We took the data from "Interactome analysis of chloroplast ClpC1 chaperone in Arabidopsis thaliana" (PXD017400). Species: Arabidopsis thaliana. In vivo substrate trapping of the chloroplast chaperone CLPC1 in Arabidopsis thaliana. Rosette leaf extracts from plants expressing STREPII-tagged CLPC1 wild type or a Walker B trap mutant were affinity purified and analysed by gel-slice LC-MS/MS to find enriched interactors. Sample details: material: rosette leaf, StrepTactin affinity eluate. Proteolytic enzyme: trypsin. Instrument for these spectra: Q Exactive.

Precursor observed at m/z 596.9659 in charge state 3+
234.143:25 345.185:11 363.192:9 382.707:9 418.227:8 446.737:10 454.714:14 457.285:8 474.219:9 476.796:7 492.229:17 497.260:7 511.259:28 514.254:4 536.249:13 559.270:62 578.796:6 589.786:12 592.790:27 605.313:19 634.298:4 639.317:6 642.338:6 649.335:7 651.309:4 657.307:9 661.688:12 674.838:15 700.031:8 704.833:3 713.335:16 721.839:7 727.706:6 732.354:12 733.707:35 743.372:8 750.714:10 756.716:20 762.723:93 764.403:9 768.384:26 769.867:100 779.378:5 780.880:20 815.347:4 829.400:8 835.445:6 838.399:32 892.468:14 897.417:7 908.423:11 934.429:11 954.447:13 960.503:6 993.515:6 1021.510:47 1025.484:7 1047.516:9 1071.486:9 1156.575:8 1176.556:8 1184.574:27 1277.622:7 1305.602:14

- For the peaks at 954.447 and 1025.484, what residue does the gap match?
  Peak-to-peak difference 71.037; matches alanine (A), residue mass 71.037.

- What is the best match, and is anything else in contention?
  1. LHLRDEAGEYLEESK (confidence 0.99)

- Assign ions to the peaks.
  y_2 (234.143) | y_3 (363.192) | y_4 (492.229) | y_5 (605.313) | y_6 (768.384) | y_7 (897.417) | y_8 (954.447) | y_9 (1025.484) | y_12^2 (713.335) | y_13^2 (769.867) | y_14^2 (838.399) | y_14^3 (559.270) | b_6 (764.403) | b_6^2 (382.707) | b_7 (835.445) | b_7^2 (418.227) | b_8 (892.468) | b_8^2 (446.737) | b_9 (1021.510) | b_9^2 (511.259) | b_10 (1184.574) | b_10^2 (592.790) | b_11^2 (649.335) | y_4-18 (474.219) | y_14-18^2 (829.400) | a_9 (993.515) | a_10 (1156.575)